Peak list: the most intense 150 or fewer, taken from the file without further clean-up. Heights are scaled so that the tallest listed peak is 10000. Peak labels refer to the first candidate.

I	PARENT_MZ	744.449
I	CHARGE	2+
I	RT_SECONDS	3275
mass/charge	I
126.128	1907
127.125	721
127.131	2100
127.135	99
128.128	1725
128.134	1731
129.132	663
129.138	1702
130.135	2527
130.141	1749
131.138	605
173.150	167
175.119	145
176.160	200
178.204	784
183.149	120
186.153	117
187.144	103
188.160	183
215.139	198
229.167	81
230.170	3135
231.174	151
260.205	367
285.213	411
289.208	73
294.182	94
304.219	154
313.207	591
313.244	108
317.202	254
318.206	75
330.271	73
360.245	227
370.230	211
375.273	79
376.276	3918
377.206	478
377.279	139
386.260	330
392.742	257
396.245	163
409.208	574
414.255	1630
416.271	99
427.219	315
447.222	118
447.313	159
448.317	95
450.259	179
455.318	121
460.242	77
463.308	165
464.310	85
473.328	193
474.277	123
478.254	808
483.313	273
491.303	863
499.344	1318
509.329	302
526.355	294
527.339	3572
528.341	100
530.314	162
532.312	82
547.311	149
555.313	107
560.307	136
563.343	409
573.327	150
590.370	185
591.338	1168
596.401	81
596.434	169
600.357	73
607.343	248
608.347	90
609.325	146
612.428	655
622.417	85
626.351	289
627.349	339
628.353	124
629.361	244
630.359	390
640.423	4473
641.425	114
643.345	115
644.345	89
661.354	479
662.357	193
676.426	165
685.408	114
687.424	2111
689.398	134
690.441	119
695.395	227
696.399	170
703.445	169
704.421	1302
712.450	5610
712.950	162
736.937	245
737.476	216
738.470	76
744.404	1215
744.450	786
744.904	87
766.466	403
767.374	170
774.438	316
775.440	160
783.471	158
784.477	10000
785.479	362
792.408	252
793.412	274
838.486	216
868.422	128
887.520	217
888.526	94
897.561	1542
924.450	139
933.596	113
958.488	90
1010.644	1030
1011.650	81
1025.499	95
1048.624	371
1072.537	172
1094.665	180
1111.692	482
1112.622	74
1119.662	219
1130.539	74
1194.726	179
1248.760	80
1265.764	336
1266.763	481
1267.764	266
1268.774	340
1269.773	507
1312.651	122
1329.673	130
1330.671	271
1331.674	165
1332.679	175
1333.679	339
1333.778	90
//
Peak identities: 126.13 reporter, 127.13 reporter, 127.13 reporter, 127.14 reporter, 128.13 reporter, 128.13 reporter, 129.13 reporter, 129.14 reporter, 130.14 reporter, 130.14 reporter, 131.14 reporter, 187.14 internal TI-CO, 215.14 internal TI, 230.17 tag ion, 231.17 tag ion M+1, 294.18 internal PPV, 376.28 y1, 377.21 b1, 377.28 y1 M+1, 392.74 y5(2+), 409.21 internal PPVD, 414.26 b2-CH4SO, 450.26 a2, 460.24 b2-H2O, 474.28 y2-NH3, 478.25 b2, 491.30 y2, 527.34 b3-CH4SO, 528.34 b3-CH4SO M+1, 563.34 a3, 573.33 b3-H2O, 590.37 y3, 591.34 b3, 640.42 b4-CH4SO, 641.43 b4-CH4SO M+1, 676.43 a4, 687.42 y4, 704.42 b4, 712.45 parent-CH4SO(2+), 712.95 parent-CH4SO(2+) M+1, 737.48 b5-CH4SO, 744.45 parent(2+), 766.47 y5-H2O, 783.47 b5-H2O, 784.48 y5, 785.48 y5 M+1, 897.56 y6, 933.60 b7-CH4SO, 1010.64 y7, 1011.65 y7 M+1, 1048.62 b8-CH4SO, 1094.67 y8-NH3, 1111.69 y8, 1112.62 b8
What it could be: {"[TMT6plex]-M[Oxidation]TILPPVDK[TMT6plex]": "confident"}
Elemental formula: C62[13C]8H120N12[15N]2O18S | Backbone bonds with an ion: 8 of 8 | From protein: Alanine aminotransferase 2 (Gpt2, Q8BGT5) | Position in protein: 494-502 | Precursor neutral mass: 1486.883 Da

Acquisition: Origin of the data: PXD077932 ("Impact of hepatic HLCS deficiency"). organism=Mus musculus. The sample: run type: fraction series; material: liver; genotype: Hlcs floxed; time: 24 h fasted; tmt mix: eGFP-injected control and iCre-injected Hlcs liver knockout; fraction: 7. Digested with trypsin. Note that the data were acquired on Orbitrap Fusion Lumos with HCD fragmentation.